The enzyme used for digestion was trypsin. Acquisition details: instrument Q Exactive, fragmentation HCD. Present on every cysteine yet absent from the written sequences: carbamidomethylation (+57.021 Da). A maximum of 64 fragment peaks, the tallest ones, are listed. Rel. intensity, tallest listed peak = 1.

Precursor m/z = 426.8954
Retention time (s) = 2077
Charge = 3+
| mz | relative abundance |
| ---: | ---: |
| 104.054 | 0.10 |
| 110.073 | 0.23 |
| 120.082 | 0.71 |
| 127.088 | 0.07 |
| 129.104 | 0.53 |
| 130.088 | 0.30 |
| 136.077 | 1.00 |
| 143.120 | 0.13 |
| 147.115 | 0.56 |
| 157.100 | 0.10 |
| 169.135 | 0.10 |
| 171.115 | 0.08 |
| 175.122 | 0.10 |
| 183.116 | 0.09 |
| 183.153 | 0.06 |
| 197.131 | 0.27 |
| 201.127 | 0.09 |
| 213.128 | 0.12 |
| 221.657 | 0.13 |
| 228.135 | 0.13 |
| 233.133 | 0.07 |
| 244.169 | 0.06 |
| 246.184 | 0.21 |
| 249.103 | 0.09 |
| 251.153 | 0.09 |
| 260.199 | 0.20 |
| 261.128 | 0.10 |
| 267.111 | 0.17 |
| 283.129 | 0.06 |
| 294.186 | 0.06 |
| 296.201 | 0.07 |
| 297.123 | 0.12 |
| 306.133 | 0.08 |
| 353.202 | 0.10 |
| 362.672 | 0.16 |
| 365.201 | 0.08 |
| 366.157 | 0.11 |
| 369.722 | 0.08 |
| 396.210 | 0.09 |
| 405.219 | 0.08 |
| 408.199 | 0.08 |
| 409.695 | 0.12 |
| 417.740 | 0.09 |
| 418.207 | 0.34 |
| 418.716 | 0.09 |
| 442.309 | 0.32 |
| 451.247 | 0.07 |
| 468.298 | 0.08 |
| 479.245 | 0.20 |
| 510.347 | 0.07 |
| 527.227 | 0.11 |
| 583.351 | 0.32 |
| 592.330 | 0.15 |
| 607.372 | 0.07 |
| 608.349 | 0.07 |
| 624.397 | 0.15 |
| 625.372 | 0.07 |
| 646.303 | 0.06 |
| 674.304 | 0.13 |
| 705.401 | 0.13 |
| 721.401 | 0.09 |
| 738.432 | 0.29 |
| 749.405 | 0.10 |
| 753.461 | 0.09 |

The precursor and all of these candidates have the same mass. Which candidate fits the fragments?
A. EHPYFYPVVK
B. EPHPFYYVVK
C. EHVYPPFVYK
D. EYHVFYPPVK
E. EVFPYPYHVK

The answer is A, EHPYFYPVVK. A count of matched b and y ions gives 7 for A, 2 for B, 2 for C, 2 for D and 2 for E.

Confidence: confident, 99%
Ions assigned:
y(1)+ +K	147.12
y(2)+ +V	246.18
y(4)+ +PV	442.31
y(4)++	221.66
b(2)+ +EH	267.11
b(4)+ +PY	527.23
b(5)+ +F	674.30
y(1)-H2O+	129.10
y(1)-NH3+	130.09
b(2)-H2O+	249.10
a(5)+	646.30
int. PVV	296.20
int. PYF	408.20
imm H	110.07
imm F	120.08
imm Y	136.08